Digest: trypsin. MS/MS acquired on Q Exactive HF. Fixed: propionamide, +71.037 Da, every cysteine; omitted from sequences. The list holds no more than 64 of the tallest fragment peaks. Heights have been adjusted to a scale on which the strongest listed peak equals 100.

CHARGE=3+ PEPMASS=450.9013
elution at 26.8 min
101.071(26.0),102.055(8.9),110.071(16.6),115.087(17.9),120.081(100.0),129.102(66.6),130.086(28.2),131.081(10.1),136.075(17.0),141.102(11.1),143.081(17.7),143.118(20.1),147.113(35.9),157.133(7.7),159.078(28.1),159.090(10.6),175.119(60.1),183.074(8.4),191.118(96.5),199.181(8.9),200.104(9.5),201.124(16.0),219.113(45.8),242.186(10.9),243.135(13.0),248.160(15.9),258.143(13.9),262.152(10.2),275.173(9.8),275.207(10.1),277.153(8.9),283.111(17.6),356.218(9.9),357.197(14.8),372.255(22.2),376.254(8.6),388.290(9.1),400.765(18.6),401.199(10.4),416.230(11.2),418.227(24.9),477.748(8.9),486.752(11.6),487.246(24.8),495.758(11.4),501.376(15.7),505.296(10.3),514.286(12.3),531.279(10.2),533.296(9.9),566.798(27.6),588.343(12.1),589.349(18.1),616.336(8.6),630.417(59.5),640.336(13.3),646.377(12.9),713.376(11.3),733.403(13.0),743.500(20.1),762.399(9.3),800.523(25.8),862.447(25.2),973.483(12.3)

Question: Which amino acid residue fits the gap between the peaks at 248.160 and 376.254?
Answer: A residue mass of 128.095, that of lysine (K), matches the observed gap of 128.094.

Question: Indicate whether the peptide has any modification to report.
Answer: Modifications to report: none.

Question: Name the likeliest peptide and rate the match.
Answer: AFAAQEDLEKTK
Certainty: 99%

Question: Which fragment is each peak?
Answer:
120.081	Imm-F
191.118	a2
129.102	y1-H2O
219.113	b2
147.113	y1
130.086	y1-NH3
566.798	y10^2+
101.071	Imm-Q
862.447	y7
487.246	y8-NH3^2+
248.160	y2
640.336	y11^2+
733.403	y6
973.483	y8-NH3
486.752	y8-H2O^2+
495.758	y8^2+
505.296	y4
262.152	a3
531.279	y9^2+
102.055	Imm-E
376.254	y3
Probable second peptide in the scan: TGIEIIKK (2+), giving b2 159.078, y2 275.207, y3 388.290, y4 501.376, b5 514.286, y5 630.417, y6 743.500, y7 800.523